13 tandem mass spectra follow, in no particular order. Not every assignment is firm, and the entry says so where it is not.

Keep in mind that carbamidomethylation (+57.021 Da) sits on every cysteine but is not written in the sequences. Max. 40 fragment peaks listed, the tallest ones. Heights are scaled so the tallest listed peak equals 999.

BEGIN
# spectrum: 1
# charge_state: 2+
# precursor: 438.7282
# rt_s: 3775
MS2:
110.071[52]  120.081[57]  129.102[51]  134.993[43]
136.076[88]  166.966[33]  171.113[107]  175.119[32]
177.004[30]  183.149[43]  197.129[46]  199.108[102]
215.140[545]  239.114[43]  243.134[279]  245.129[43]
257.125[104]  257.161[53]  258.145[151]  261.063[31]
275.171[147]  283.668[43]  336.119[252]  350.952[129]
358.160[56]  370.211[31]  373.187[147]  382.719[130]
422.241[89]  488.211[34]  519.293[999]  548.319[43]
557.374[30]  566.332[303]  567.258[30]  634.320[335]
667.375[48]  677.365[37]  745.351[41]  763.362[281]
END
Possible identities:
* LEDPFQK: almost certain
Mass error: +3.4 ppm
Bonds covered: 5 of 6
Fragment annotation:
275.17 → y2
422.24 → y3
519.29 → y4
634.32 → y5
763.36 → y6
243.13 → b2
358.16 → b3
129.10 → y1-H2O
257.16 → y2-H2O
258.15 → y2-NH3
745.35 → y6-H2O
215.14 → a2
245.13 → int(PF)
373.19 → int(PFQ)
120.08 → immonium F

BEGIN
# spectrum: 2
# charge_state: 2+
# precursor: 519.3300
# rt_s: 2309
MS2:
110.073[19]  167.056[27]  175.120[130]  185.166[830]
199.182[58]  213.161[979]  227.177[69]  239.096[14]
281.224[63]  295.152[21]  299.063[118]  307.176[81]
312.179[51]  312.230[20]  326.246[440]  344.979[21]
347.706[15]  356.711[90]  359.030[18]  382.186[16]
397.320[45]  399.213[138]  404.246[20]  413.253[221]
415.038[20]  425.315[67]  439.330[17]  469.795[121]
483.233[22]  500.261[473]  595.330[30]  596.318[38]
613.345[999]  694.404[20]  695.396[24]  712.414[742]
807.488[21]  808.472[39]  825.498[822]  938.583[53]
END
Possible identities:
* VLLVLTSHR: almost certain
Mass error: +5.9 ppm
Bonds covered: 8 of 8
Fragment annotation:
175.12 → y1
312.18 → y2
399.21 → y3
500.26 → y4
613.35 → y5
307.18 → y5^2
712.41 → y6
356.71 → y6^2
825.50 → y7
413.25 → y7^2
938.58 → y8
469.80 → y8^2
213.16 → b2
326.25 → b3
425.32 → b4
295.15 → y2-NH3
382.19 → y3-NH3
483.23 → y4-NH3
595.33 → y5-H2O
596.32 → y5-NH3
694.40 → y6-H2O
347.71 → y6-H2O^2
807.49 → y7-H2O
808.47 → y7-NH3
404.25 → y7-H2O^2
185.17 → a2
397.32 → a4
199.18 → int(LL-CO)
227.18 → int(LL)
439.33 → int(LLVL)
110.07 → immonium H

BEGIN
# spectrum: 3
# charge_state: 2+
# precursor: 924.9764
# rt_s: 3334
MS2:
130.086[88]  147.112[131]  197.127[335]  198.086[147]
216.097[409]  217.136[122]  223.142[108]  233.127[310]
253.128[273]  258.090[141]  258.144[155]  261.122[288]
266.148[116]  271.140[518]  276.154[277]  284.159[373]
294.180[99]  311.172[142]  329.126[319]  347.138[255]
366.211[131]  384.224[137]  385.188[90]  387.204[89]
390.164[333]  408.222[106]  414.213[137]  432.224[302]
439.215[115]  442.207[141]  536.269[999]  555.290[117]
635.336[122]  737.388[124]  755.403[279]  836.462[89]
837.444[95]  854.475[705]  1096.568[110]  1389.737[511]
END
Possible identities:
* AGSMLPPVNFSIVPYEK: almost certain
Mass error: -5.9 ppm
Bonds covered: 9 of 16
Fragment annotation:
147.11 → y1
276.15 → y2
439.22 → y3
536.27 → y4
635.34 → y5
1096.57 → y9
1389.74 → y12
216.10 → b3
347.14 → b4
130.09 → y1-NH3
258.14 → y2-H2O
198.09 → b3-H2O
329.13 → b4-H2O
442.21 → b5-H2O
197.13 → int(PV)
233.13 → int(PY-CO)
261.12 → int(PY)
294.18 → int(PPV)
311.17 → int(PVN)
390.16 → int(PYE)
408.22 → int(PPVN)
555.29 → int(PPVNF)

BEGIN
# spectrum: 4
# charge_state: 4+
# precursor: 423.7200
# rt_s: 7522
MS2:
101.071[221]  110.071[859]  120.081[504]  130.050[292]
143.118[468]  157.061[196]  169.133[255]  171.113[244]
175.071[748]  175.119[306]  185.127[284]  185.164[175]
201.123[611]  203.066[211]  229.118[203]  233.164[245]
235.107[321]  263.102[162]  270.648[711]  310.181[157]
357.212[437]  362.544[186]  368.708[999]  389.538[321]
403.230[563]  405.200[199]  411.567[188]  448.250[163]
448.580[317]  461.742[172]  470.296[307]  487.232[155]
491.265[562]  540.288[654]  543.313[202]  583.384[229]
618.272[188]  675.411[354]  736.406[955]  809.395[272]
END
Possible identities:
* DSQQFHLVPVHLDR at M+1: about even
* DSQQ[+0.9840]FHLVPVHLDR: less likely
* DSQ[+0.9840]QFHLVPVHLDR: less likely
Fragment annotation under the best match:
175.12 → y1
403.23 → y3
540.29 → y4
270.65 → y4^2
736.41 → y6
368.71 → y6^2
543.31 → y9^2
362.54 → y9^3
411.57 → y10^3
203.07 → b2
175.07 → a2
201.12 → int(LD-CO)
229.12 → int(LD)
101.07 → immonium Q
110.07 → immonium H
120.08 → immonium F

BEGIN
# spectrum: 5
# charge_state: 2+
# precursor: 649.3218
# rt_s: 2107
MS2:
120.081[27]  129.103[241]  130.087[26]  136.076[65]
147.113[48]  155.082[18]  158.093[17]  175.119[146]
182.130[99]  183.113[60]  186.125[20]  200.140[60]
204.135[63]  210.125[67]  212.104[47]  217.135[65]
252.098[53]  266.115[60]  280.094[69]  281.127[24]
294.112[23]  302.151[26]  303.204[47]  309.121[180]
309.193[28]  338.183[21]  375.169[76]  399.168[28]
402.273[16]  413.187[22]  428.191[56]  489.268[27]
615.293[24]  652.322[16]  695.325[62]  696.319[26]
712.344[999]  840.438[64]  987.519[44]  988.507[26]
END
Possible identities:
* [+42.0106]-NGPFKPNYYR: almost certain
Mass error: +3.0 ppm
Bonds covered: 6 of 9
Fragment annotation:
175.12 → y1
338.18 → y2
615.29 → y4
712.34 → y5
840.44 → y6
987.52 → y7
158.09 → y1-NH3
695.33 → y5-NH3
294.11 → b3-NH3
155.08 → int(GP)
212.10 → int(PN)
302.15 → int(GPF)
375.17 → int(PNY)
120.08 → immonium F
136.08 → immonium Y

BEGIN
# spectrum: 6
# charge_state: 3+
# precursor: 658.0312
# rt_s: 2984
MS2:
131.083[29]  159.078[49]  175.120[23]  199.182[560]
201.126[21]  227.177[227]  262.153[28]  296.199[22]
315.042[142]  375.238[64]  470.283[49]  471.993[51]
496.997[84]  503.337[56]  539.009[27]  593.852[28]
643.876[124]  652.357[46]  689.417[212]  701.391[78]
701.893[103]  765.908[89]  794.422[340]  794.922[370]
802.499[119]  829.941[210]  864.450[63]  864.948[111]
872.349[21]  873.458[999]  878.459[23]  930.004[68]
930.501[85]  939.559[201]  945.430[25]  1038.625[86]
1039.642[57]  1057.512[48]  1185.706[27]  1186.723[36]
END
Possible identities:
* LLSAGEDTFVHIWKLSR: almost certain
Mass error: +7.1 ppm
Bonds covered: 16 of 16
Fragment annotation:
175.12 → y1
262.15 → y2
375.24 → y3
503.34 → y4
689.42 → y5
802.50 → y6
939.56 → y7
470.28 → y7^2
1038.63 → y8
1185.71 → y9
643.88 → y10^2
701.39 → y11^2
765.91 → y12^2
794.42 → y13^2
829.94 → y14^2
873.46 → y15^2
930.00 → y16^2
227.18 → b2
864.45 → y15-H2O^2
864.95 → y15-NH3^2
296.20 → b3-H2O
199.18 → a2
652.36 → parent-NH3^3
131.08 → int(SA-CO)
159.08 → int(SA)
201.13 → int(LS)
701.89 → y11^2+i
794.92 → y13^2+i
930.50 → y16^2+i

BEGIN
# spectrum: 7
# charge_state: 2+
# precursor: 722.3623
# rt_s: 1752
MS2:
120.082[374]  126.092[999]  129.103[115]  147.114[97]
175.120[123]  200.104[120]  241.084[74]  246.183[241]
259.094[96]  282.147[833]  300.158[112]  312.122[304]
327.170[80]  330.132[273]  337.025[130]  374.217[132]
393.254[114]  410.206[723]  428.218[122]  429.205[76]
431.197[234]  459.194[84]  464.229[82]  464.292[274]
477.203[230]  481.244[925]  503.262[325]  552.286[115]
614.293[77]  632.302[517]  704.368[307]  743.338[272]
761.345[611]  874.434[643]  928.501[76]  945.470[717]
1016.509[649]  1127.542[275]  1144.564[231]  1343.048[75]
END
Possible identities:
* [+42.0106]-EKQAALEEEQAR: almost certain
Mass error: +6.9 ppm
Bonds covered: 9 of 11
Fragment annotation:
175.12 → y1
374.22 → y3
503.26 → y4
632.30 → y5
761.35 → y6
874.43 → y7
945.47 → y8
1016.51 → y9
1144.56 → y10
300.16 → b2
428.22 → b3
614.29 → y5-H2O
743.34 → y6-H2O
429.21 → y7-NH3^2
464.23 → y8-H2O^2
1127.54 → y10-NH3
282.15 → b2-H2O
410.21 → b3-H2O
481.24 → b4-H2O
552.29 → b5-H2O
200.10 → int(QA)
241.08 → int(EE-H2O)
259.09 → int(EE)

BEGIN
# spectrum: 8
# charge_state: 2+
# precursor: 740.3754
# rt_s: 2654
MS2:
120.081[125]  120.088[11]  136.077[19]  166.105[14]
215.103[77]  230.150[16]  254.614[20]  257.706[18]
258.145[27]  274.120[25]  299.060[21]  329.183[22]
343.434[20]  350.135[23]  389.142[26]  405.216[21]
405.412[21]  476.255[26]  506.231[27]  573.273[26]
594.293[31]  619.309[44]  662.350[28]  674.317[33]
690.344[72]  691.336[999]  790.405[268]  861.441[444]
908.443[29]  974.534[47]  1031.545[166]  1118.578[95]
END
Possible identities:
* VDFSGIAVPGTSSSR: almost certain
Mass error: -0.2 ppm
Bonds covered: 7 of 14
Fragment annotation:
691.34 → y7
790.41 → y8
861.44 → y9
974.53 → y10
1031.55 → y11
1118.58 → y12
215.10 → b2
506.23 → b5
619.31 → b6
690.34 → b7
674.32 → y7-NH3
662.35 → a7
258.15 → int(SGI)
329.18 → int(SGIA)
350.14 → int(DFS)
405.22 → int(FSGI)
120.08 → immonium F

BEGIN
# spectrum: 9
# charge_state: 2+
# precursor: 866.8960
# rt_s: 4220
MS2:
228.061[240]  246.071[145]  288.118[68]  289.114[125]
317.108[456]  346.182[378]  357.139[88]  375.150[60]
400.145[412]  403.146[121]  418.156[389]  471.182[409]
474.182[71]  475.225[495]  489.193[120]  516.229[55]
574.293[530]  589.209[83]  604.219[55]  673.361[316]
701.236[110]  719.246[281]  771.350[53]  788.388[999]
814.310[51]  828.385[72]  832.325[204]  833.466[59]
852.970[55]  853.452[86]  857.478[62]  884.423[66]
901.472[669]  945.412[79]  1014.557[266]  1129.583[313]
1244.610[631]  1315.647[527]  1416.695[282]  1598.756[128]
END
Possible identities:
* [+43.0058]-SDATADDLIDVVEGNR: highly likely
Mass error: -7.9 ppm
Bonds covered: 12 of 15
Fragment annotation:
346.18 → y3
475.23 → y4
574.29 → y5
673.36 → y6
788.39 → y7
901.47 → y8
1014.56 → y9
1129.58 → y10
1244.61 → y11
1315.65 → y12
1416.70 → y13
246.07 → b2
317.11 → b3
418.16 → b4
489.19 → b5
604.22 → b6
719.25 → b7
832.33 → b8
945.41 → b9
228.06 → b2-H2O
400.15 → b4-H2O
471.18 → b5-H2O
701.24 → b7-H2O
289.11 → a3
288.12 → int(DAT)
403.15 → int(TADD)

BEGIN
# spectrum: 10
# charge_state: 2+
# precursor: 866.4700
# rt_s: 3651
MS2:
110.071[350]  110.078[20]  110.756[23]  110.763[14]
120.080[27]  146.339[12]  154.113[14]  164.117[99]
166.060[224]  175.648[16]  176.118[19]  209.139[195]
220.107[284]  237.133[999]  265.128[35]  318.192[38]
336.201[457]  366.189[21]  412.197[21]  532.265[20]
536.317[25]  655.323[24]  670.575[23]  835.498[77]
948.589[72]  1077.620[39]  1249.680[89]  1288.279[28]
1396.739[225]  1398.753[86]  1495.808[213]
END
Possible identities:
* VHVFGDELSLVTLFR: almost certain
Mass error: -5.8 ppm
Bonds covered: 7 of 14
Fragment annotation:
536.32 → y4
835.50 → y7
948.59 → y8
1077.62 → y9
1249.68 → y11
1396.74 → y12
1495.81 → y13
237.13 → b2
336.20 → b3
655.32 → b6
318.19 → b3-H2O
209.14 → a2
110.07 → immonium H
120.08 → immonium F

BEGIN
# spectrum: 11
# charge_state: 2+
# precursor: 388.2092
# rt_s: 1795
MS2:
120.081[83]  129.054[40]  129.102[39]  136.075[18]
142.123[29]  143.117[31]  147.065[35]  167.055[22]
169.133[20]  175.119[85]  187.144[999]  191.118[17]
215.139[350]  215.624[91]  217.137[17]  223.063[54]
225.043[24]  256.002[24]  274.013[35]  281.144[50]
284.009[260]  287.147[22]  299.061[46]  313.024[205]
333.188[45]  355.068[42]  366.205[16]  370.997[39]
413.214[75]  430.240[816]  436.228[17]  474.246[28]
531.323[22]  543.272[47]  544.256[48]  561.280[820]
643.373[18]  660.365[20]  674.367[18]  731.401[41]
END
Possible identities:
* TIMPGTR: almost certain
Mass error: -2.5 ppm
Bonds covered: 5 of 6
Fragment annotation:
175.12 → y1
333.19 → y3
430.24 → y4
215.62 → y4^2
561.28 → y5
281.14 → y5^2
674.37 → y6
215.14 → b2
413.21 → y4-NH3
543.27 → y5-H2O
544.26 → y5-NH3
187.14 → a2

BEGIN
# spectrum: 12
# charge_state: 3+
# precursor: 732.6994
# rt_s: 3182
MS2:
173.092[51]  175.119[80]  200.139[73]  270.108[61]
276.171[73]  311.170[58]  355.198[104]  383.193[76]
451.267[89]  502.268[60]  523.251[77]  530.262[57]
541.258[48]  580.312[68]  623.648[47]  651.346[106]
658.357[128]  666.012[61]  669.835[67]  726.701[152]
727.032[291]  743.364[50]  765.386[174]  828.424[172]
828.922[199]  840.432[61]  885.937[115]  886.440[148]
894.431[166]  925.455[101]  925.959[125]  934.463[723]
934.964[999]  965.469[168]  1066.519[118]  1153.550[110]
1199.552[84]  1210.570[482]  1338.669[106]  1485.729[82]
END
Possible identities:
* EAKPN[+0.9840]GIFKGSTAENAEYLR: almost certain
Mass error: -4.3 ppm
Bonds covered: 16 of 19
Fragment annotation:
175.12 → y1
451.27 → y3
580.31 → y4
651.35 → y5
765.39 → y6
383.19 → y6^2
894.43 → y7
965.47 → y8
1066.52 → y9
1153.55 → y10
1210.57 → y11
1338.67 → y12
669.84 → y12^2
1485.73 → y13
743.36 → y13^2
828.42 → y15^2
885.94 → y16^2
934.46 → y17^2
666.01 → y18^3
541.26 → b5
925.46 → y17-H2O^2
925.96 → y17-NH3^2
311.17 → b3-H2O
523.25 → b5-H2O
840.43 → b8-H2O
173.09 → a2
726.70 → parent-H2O^3
727.03 → parent-NH3^3
200.14 → int(AK)
270.11 → int(PN[+0.9840]G)
276.17 → int(FK)
530.26 → int(PN[+0.9840]GIF)
658.36 → int(PN[+0.9840]GIFK)
828.92 → y15^2+i
886.44 → y16^2+i
934.96 → y17^2+i

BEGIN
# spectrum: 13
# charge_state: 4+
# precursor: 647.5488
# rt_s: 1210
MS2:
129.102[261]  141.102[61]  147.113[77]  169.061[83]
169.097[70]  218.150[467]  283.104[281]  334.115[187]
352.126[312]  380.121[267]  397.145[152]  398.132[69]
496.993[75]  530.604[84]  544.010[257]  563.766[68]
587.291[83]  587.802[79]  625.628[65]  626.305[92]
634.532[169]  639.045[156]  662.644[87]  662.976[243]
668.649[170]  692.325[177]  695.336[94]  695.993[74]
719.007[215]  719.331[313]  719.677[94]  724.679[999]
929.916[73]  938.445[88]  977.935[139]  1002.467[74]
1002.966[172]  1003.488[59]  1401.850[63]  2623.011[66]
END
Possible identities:
* EGNNPAEN[+0.9840]GDAKTDQAQKAEGAGDAK: less likely
* EGNNPAENGDAKTDQAQKAEGAGDAK at M+1: less likely
Fragment annotation under the best match:
147.11 → y1
218.15 → y2
587.29 → y12^2
695.34 → y14^2
938.45 → y19^2
1002.97 → y20^2
129.10 → y1-H2O
929.92 → y19-NH3^2
169.06 → b2-H2O
283.10 → b3-H2O
397.15 → b4-H2O
398.13 → b4-NH3

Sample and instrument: The sample comes from Homo sapiens. The digest was prepared with trypsin. Frag. method: HCD.